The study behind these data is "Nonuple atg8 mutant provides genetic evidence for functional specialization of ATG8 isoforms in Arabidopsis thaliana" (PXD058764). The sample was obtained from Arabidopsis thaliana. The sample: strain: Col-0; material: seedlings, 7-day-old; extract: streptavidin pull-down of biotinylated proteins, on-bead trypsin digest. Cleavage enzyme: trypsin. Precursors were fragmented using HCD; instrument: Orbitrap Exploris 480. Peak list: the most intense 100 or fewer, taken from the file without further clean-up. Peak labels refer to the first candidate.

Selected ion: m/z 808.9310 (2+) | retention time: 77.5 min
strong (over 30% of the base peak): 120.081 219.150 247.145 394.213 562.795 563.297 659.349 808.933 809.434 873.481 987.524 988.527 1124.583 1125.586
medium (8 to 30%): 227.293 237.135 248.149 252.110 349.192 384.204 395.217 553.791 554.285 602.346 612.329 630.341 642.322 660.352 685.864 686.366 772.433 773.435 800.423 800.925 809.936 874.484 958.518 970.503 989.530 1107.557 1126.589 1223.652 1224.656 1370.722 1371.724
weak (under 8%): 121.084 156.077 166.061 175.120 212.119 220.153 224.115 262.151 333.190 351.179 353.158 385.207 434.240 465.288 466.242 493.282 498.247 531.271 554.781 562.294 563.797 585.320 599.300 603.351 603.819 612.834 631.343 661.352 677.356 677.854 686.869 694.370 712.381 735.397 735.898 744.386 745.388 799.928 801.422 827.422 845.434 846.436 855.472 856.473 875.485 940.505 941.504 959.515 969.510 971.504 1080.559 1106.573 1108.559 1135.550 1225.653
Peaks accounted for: 175.120 = y1 +R, 262.151 = y2 +S, 333.190 = y3 +A, 434.240 = y4 +T, 562.294 = y5 +Q, 659.349 = y6 +P, 772.433 = y7 +L, 873.481 = y8 +T, 987.524 = y9 +N, 1124.583 = y10 +H, 562.795 = y10^2+, 1223.652 = y11 +V, 612.329 = y11^2+, 1370.722 = y12 +F, 685.864 = y12^2+, 735.397 = y13^2+ +V, 247.145 = b2 +FV, 394.213 = b3 +F, 493.282 = b4 +V, 630.341 = b5 +H, 744.386 = b6 +N, 845.434 = b7 +T, 958.518 = b8 +L, 642.322 = y6-17, 855.472 = y8-18, 969.510 = y9-18, 970.503 = y9-17, 1106.573 = y10-18, 1107.557 = y10-17, 553.791 = y10-18^2+, 554.285 = y10-17^2+, 603.819 = y11-17^2+, 677.356 = y12-17^2+, 827.422 = b7-18, 940.505 = b8-18, 219.150 = a2, 465.288 = a4, 602.346 = a5, 799.928 = prec-18^2+, 800.423 = prec-17^2+, 808.933 = prec^2+, 224.115 = int HN-28, 237.135 = int VH, 252.110 = int HN, 351.179 = int VHN, 353.158 = int HNT, 384.204 = int FVH, 466.242 = int HNTL, 498.247 = int FVHN, 120.081 = F immonium, 121.084 = F immonium M+1, 220.153 = a2 M+1, 248.149 = b2 M+1, 385.207 = int FVH M+1, 395.217 = b3 M+1, 554.781 = y10-17^2+ M+1, 563.297 = y10^2+ M+1, 563.797 = y10^2+ M+2, 603.351 = a5 M+1, 612.834 = y11^2+ M+1, 631.343 = b5 M+1, 660.352 = y6 M+1, 661.352 = y6 M+2, 677.854 = y12-17^2+ M+1, 686.366 = y12^2+ M+1, 686.869 = y12^2+ M+2, 735.898 = y13^2+ M+1, 745.388 = b6 M+1, 773.435 = y7 M+1, 800.925 = prec-17^2+ M+1, 801.422 = prec-17^2+ M+2, 809.434 = prec^2+ M+1, 809.936 = prec^2+ M+2, 846.436 = b7 M+1, 856.473 = y8-18 M+1, 874.484 = y8 M+1, 875.485 = y8 M+2, 941.504 = b8-18 M+1, 959.515 = b8 M+1, 971.504 = y9-17 M+1, 988.527 = y9 M+1, 989.530 = y9 M+2, 1108.559 = y10-17 M+1, 1125.586 = y10 M+1, 1126.589 = y10 M+2, 1224.656 = y11 M+1, 1225.653 = y11 M+2, 1371.724 = y12 M+1
Call: FVFVHNTLPQTASR, probability 0.99
Modified residues: none
Calculated mass: 1615.8471 Da
Precursor error: +0.2 ppm
Bonds covered: 13 of 13
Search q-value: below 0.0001
Termini: one end was not made by the enzyme